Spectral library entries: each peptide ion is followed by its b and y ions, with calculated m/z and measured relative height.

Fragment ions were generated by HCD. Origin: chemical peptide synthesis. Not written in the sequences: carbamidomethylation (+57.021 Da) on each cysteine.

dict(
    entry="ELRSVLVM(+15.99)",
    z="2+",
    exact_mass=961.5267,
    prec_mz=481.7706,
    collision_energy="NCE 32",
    mzs=[166.0532,265.1216,399.2350,486.2671,585.3355,698.4196,720.4073,797.4880],
    intensities=[999,240,30,30,190,629,20,360],
    annotation=["y1","y2","b3","b4","b5","b6","y6","b7"]
)

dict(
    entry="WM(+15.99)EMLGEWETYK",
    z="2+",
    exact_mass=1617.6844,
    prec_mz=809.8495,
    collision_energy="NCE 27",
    mzs=[147.1128,310.1761,334.1220,411.2238,463.1646,540.2664,594.2051,707.2891,716.8098,726.3457,855.3883,893.3532,912.4098,1025.4939,1156.5343,1285.5769,1432.6123],
    intensities=[74,136,296,222,259,160,185,123,49,222,160,49,999,518,197,740,271],
    annotation=["y1","y2","b2","y3","b3","y4","b4","b5","y11²⁺","y5","y6","b7","y7","y8","y9","y10","y11"]
)

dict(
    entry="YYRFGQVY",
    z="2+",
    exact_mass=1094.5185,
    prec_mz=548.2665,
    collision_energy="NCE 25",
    mzs=[182.0812,281.1496,327.1339,408.1954,457.7296,466.7349,483.2350,613.2980,630.3035,687.3250,769.3992,815.3835,914.4519,932.4625],
    intensities=[929,220,30,220,170,20,110,20,30,40,190,999,899,90],
    annotation=["y1","y2","b2","b6²⁺","b7²⁺","y7²⁺","b3","y5","b4","b5","y6","b6","b7","y7"]
)

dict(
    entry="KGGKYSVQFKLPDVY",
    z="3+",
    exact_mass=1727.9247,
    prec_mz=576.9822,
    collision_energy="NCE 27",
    mzs=[182.0812,186.1237,281.1496,311.1714,360.7056,371.2401,424.7349,493.2293,498.2691,505.2713,534.3035,554.8055,562.3166,606.3134,618.8586,621.3355,720.4039,724.8984,734.4083,743.9006,774.4327,800.9221,848.4625,881.4767,995.5309,1009.5353,1108.6038,1123.6259],
    intensities=[999,20,120,20,40,30,40,80,20,30,30,20,80,20,210,20,60,370,40,20,719,130,30,90,50,50,20,20],
    annotation=["y1","b2","y2","b6²⁺","b7²⁺","b4","b8²⁺","y4","b9²⁺","y8²⁺","b5","y9²⁺","b10²⁺","y5","b11²⁺","b6","b7","b13²⁺","y6","y12²⁺","b14²⁺","y14²⁺","b8","y7","b9","y8","y9","b10"]
)

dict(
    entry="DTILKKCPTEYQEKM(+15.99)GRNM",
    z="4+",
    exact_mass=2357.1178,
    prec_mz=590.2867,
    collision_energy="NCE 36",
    mzs=[150.0583,217.0819,264.1013,312.6332,330.1660,376.6807,420.2024,430.2390,441.2020,443.2500,477.2238,478.7653,500.5587,505.2313,536.2642,553.9023,586.7630,593.8105,596.6006,624.2592,627.9744,639.2990,651.2843,675.3421,676.9937,699.4399,701.8081,714.6884,737.0295,739.3714,750.3345,752.3542,803.8927,830.3499,859.4706,881.3968,894.3973,958.4448,1009.4554,1172.5187],
    intensities=[210,999,40,30,270,170,50,110,40,80,559,10,190,40,120,30,230,30,110,480,40,380,160,50,390,30,160,210,20,20,509,150,20,280,50,120,230,60,50,30],
    annotation=["y1","b2","y2","y5²⁺","b3","y6²⁺","y3","b7²⁺","y7²⁺","b4","y4","b8²⁺","y12³⁺","y8²⁺","b13³⁺","y13³⁺","y9²⁺","b10²⁺","y14³⁺","y5","b15³⁺","y15³⁺","y10²⁺","b11²⁺","y16³⁺","b6","y11²⁺","y17³⁺","b18³⁺","b12²⁺","y12²⁺","y6","b13²⁺","y13²⁺","b7","y7","y14²⁺","y15²⁺","y8","y9"]
)

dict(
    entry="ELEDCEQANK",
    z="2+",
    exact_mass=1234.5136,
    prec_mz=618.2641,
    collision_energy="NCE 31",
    mzs=[147.1128,243.1339,261.1557,332.1928,460.2514,553.7428,589.2940,749.3246,864.3516,975.3724,993.3942],
    intensities=[270,350,460,519,280,50,340,559,969,240,999],
    annotation=["y1","b2","y2","y3","y4","y9²⁺","y5","y6","y7","b8","y8"]
)

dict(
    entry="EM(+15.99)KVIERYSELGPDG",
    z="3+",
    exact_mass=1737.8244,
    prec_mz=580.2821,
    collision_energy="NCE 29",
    mzs=[191.0663,277.0853,288.1190,345.1405,405.1802,451.7419,458.2245,504.2487,533.2735,576.7896,617.3327,618.2988,641.3108,667.8329,697.8528,726.3636,832.4034,902.4764,1281.6144],
    intensities=[80,138,953,448,23,23,57,57,23,92,23,161,574,46,321,999,69,11,46],
    annotation=["y2","b2","y3","y4","b3","b7²⁺","y5","b4","b8²⁺","b9²⁺","b5","y11²⁺","b10²⁺","y12²⁺","b11²⁺","b12²⁺","b14²⁺","b7","b10"]
)